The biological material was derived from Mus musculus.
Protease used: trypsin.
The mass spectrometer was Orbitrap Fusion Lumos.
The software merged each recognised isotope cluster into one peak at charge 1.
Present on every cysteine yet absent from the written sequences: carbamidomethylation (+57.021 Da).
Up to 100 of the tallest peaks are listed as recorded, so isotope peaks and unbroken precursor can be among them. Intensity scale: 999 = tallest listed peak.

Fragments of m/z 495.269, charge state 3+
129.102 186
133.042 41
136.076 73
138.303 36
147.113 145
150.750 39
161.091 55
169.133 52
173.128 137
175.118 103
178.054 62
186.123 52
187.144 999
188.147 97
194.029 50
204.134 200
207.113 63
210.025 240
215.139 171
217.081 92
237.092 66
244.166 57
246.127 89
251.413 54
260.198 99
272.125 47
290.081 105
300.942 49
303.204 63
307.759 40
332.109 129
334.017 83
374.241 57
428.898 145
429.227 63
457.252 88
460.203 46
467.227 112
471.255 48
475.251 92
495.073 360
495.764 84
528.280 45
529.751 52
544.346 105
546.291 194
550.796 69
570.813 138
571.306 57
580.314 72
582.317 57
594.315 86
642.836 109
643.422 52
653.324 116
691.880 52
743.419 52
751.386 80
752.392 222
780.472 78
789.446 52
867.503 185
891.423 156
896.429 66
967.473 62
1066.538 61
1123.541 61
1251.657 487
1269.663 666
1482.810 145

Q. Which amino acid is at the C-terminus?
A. The residue is lysine (K).

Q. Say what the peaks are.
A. 129.102 y1-H2O, 133.042 imm C(cam), 147.113 y1, 186.123 y2-H2O, 187.144 a2, 188.147 a2 iso1, 204.134 y2, 215.139 b2, 244.166 y5²⁺, 290.081 internal EC, 303.204 y3, 374.241 y4, 544.346 y6, 570.813 y11²⁺, 643.422 y7, 691.880 y13²⁺, 780.472 y8, 867.503 y9, 1251.657 y12-H2O, 1269.663 y12

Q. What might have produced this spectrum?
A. TIECISHVGLAVGK
P(correct): 0.99

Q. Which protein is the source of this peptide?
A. Ran-binding protein 6 (Ranbp6, Q8BIV3), residues 565 to 578.

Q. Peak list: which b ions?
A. b2.

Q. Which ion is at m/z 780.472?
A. Assignment for m/z 780.472: y8, i.e. the last 8 residues (HVGLAVGK), charge 1+.

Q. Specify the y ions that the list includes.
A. y1, y2, y3, y4, y5, y6, y7, y8, y9, y11, y12 and y13.